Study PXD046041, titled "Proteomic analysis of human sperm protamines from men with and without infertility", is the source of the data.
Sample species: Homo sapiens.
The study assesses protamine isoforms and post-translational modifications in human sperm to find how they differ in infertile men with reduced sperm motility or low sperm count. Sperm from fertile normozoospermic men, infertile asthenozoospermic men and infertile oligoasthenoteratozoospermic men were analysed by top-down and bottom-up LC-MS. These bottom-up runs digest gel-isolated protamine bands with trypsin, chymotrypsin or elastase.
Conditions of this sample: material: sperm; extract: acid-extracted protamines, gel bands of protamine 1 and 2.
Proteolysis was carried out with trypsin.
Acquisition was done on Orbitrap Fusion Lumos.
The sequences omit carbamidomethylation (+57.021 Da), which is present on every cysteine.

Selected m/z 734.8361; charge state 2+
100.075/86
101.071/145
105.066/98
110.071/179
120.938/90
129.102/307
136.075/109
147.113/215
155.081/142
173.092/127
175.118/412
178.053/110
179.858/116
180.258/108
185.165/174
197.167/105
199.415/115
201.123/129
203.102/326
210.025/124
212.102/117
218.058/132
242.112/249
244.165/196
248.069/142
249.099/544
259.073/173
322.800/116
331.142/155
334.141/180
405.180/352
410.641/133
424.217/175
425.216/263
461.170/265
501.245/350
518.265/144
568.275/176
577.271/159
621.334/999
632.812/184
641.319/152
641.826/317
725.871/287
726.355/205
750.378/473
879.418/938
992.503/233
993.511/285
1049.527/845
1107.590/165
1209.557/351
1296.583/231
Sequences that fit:
#1 ATSCGLEEPVSYR, 90%
Molecular formula: C61H97N17O23S
Intensity explained: 47%
Protein: Sperm acrosome membrane-associated protein 4 (SPACA4, Q8TDM5)
Protein's organism: Homo sapiens
Order taken from the database: A1-T2, P9-V10, S11-Y12
Fragment annotation: 136.075 [imm Y] | 155.081 [b2-H2O+] | 173.092 [b2+] | 175.118 [y1+] | 218.058 [internal CG] | 242.112 [b3-H2O+] | 248.069 [internal SC] | 331.142 [internal CGL] | 425.216 [y3+] | 621.334 [y5+] | 750.378 [y6+] | 879.418 [y7+] | 992.503 [y8+] | 993.511 [y8+ iso1] | 1049.527 [y9+] | 1209.557 [y10+] | 1296.583 [y11+]